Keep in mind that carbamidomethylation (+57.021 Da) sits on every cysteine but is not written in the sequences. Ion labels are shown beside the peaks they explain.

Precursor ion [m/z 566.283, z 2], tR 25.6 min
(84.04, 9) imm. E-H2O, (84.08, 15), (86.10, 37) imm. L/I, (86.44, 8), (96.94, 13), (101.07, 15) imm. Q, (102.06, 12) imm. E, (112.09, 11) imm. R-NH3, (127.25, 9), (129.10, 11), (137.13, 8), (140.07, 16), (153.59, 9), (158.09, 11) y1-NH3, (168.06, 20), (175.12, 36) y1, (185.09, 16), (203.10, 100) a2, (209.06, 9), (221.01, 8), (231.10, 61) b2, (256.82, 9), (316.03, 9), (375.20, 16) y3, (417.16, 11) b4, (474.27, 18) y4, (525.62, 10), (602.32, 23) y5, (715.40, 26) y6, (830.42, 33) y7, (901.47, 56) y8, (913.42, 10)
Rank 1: TEADIQVAER (prob. 99%)
Mods: none; Formula: C46H78N14O19; Theoretical neutral mass: 1130.5568 Da; Intensity explained: 73%; Cleavages seen: 7 of 9; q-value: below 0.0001; From protein: Periplasmic heavy metal sensor (NITMOv2_3763, A0A0K2GH25); Observed mass: 1130.551 Da

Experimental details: Sample: Nitrospira moscoviensis. Conditions of this sample: run type: fraction series; strain: M-1; genome: NZ_CP011801.1; material: cells; medium: NOB mineral salts medium with nitrite; setting: membrane bioreactor, steady state; extract: soluble protein fraction, high pH reversed-phase fractionated; fraction: high pH fraction 8. Digested with trypsin. The measurements were made on Q Exactive.